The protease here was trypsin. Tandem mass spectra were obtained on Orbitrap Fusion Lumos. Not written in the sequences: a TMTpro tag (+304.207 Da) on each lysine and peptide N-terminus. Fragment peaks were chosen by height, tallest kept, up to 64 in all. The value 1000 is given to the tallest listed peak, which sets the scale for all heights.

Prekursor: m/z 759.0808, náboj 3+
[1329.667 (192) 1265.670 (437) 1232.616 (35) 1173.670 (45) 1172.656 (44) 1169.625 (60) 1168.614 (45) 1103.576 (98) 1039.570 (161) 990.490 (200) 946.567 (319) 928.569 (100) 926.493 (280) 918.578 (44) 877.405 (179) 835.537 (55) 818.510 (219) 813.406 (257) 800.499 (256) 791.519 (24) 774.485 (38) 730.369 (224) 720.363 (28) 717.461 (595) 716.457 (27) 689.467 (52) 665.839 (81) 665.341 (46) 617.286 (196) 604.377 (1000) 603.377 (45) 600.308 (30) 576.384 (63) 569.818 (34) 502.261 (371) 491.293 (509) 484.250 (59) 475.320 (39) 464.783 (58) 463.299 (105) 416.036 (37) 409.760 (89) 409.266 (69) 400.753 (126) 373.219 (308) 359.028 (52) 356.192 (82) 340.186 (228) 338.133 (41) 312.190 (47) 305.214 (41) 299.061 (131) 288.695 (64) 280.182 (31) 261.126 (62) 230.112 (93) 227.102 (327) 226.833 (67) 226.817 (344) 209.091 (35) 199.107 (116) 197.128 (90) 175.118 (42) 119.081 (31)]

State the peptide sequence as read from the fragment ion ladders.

Precursor at m/z 759.0808 and 3+, hence neutral mass 2274.221 Da.

In the y series, reading runs from the C-terminus and begins at water plus a proton (19.018):
y1 175.118: +156.100 = R
y3 373.219: +198.101 = a mass that would fit P + T
y4 502.261: +129.042 = E
y5 617.286: +115.025 = D
y6 730.369: +113.083 = L/I
y7 877.405: +147.036 = M(+15.99)
y8 990.490: +113.085 = L/I
y9 1103.576: +113.086 = L/I
y10 1232.616: +129.040 = E
y11 1329.667: +97.051 = P
Between the last y ion and the whole peptide (MH+): 945.56 = a gap, not read here

b series, reading in from the N-terminus, initial value a proton (1.007):
b1 491.293: +490.286 = W with the terminal +304.21
b2 604.377: +113.084 = L/I
b3 717.461: +113.084 = L/I
b4 818.510: +101.049 = T
b5 946.567: +128.057 = Q
b7 1172.656: +226.089 = a mass that would fit E + P

Putting the steps together: WLLTQPELLM(+15.99)LDE(198.101 Da)R. This is not a full sequence. L stands for leucine or isoleucine, which have the same mass.

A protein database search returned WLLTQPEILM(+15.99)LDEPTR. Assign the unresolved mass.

198.101 Da is PT, whose residues add up to 198.100.
Total: 2274.225 Da calculated, 2274.221 Da from the precursor.

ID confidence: 99%
What each peak is:
- 175.118: y1
- 199.107: internal-PT
- 209.091: internal-PE-H2O
- 227.102: internal-PE
- 230.112: internal-TQ
- 261.126: internal-LM(+15.99)
- 305.214: intact tag
- 340.186: internal-PEI
- 356.192: y3-NH3
- 373.219: y3
- 463.299: a1
- 484.250: y4-H2O
- 491.293: b1
- 502.261: y4
- 576.384: a2
- 600.308: internal-PEILM(+15.99)
- 604.377: b2
- 617.286: y5
- 665.341: y11 2+
- 689.467: a3
- 717.461: b3
- 720.363: y12-H2O 2+
- 730.369: y6
- 800.499: b4-H2O
- 813.406: y7-CH4SO
- 818.510: b4
- 877.405: y7
- 926.493: y8-CH4SO
- 946.567: b5
- 990.490: y8
- 1039.570: y9-CH4SO
- 1103.576: y9
- 1168.614: y10-CH4SO
- 1169.625: y10-CH4SO M+1
- 1172.656: b7
- 1232.616: y10
- 1265.670: y11-CH4SO
- 1329.667: y11